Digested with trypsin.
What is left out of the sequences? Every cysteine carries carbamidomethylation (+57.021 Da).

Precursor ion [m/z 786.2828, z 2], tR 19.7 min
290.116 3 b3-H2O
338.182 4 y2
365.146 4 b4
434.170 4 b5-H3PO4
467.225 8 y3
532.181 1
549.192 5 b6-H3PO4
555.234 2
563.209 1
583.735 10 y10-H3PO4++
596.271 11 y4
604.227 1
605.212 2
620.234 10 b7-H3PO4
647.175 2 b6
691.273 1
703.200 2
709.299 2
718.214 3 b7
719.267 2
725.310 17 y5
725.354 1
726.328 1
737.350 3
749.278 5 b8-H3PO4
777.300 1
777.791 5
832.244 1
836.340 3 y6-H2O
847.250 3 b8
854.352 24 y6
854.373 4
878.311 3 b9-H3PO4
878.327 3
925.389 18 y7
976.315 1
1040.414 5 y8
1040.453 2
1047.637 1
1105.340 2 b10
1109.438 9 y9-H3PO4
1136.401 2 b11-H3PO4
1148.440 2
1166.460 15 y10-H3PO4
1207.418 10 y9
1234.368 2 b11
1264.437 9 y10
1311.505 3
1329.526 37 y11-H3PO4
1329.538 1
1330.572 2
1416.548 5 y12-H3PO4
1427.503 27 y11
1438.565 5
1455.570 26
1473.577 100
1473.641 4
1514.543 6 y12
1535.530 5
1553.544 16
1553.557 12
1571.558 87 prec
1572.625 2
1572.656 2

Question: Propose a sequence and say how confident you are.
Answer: GSYGS[+79.9663]DAEEEEYR
Probability correct: 99%
Alternative assignments: -